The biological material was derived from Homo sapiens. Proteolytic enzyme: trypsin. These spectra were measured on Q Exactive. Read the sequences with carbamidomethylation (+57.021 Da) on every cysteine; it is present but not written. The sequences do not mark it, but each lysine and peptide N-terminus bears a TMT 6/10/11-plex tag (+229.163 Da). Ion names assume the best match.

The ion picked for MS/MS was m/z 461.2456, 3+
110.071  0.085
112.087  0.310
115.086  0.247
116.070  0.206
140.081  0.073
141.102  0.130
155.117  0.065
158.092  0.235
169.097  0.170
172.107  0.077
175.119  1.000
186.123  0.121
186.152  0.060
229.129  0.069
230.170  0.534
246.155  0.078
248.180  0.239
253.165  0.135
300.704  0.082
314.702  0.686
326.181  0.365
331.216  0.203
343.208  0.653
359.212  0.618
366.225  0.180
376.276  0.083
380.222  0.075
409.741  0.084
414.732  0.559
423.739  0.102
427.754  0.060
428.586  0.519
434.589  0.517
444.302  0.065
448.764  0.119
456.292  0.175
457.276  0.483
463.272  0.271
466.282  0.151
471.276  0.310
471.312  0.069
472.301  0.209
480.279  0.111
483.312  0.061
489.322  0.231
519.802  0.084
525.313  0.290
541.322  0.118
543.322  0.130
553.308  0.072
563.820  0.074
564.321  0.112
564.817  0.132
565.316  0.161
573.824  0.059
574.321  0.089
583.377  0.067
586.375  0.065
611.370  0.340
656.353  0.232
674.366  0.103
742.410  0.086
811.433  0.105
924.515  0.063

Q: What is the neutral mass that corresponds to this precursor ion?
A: A neutral mass of 1380.715 Da follows from (m/z − 1.00728) × 3.

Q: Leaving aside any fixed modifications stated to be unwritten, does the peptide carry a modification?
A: Yes, specifically phosphorylation on S5.

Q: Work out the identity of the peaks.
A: 175.12 -> y1 +R; 246.16 -> y2 +A; 343.21 -> y3 +P; 172.11 -> y3^2+; 456.29 -> y4 +L; 359.21 -> b1 +E; 314.70 -> b3^2+ +LR; 380.22 -> b4^2+ +M; 158.09 -> y1-NH3; 229.13 -> y2-NH3; 326.18 -> y3-NH3; 525.31 -> y5-H3PO4; 656.35 -> y6-H3PO4; 463.27 -> y8-H3PO4^2+; 611.37 -> b3-NH3; 742.41 -> b4-NH3; 414.73 -> b5-H3PO4^2+; 471.28 -> b6-H3PO4^2+; 519.80 -> b7-H3PO4^2+; 331.22 -> a1; 444.30 -> a2; 428.59 -> precursor-H3PO4^3+; 141.10 -> internal PA-CO; 169.10 -> internal PA; 112.09 -> R-NH3 immonium; 230.17 -> tag ion

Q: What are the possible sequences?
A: ELRMS[+79.9663]LPAR
How sure: very strong, 99%
Lower-ranked matches: none